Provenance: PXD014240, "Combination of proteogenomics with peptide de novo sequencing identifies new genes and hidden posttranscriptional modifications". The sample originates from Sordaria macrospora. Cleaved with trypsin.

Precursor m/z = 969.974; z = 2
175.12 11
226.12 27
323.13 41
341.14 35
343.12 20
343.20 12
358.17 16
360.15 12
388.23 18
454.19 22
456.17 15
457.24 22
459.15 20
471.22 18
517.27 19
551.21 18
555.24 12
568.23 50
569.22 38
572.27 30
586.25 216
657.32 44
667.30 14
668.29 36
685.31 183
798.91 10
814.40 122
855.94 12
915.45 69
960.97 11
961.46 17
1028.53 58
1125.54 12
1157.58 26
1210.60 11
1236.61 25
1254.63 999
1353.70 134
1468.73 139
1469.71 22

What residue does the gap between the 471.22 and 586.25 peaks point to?
The two peaks differ by 115.03; this matches aspartate (D), residue mass 115.03.

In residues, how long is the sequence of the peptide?
Number of residues: 18.

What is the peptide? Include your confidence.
{"[+42.0106]-ADNKDVPELTPAEEAAAR": 0.99}

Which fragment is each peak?
175.12 (y(1)); 388.23 (y(4)); 517.27 (y(5)); 814.40 (y(8)); 915.45 (y(9)); 1028.53 (y(10)); 1157.58 (y(11)); 1254.63 (y(12)); 1353.70 (y(13)); 1468.73 (y(14)); 798.91 (y(15)^2+); 855.94 (y(16)^2+); 343.12 (b(3)); 471.22 (b(4)); 586.25 (b(5)); 685.31 (b(6)); 1125.54 (b(10)); 1236.61 (y(12)-18); 454.19 (b(4)-17); 568.23 (b(5)-18); 569.22 (b(5)-17); 667.30 (b(6)-18); 668.29 (b(6)-17); 657.32 (a(6)); 960.97 (prec-18^2+); 961.46 (prec-17^2+); 343.20 (int(KDV)); 358.17 (int(DNK)); 457.24 (int(NKDV))

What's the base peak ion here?
Ion: y(12). m/z: 1254.63. Corresponds to the last 12 residues (PELTPAEEAAAR), charge 1+.

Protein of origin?
Nuclear movement protein nudC (SMACR_05775, A0A8S8ZL94), residues 2 to 19.

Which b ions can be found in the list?
b3, b4, b5, b6 and b10.

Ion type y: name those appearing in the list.
y1, y4, y5, y8, y9, y10, y11, y12, y13, y14, y15 and y16.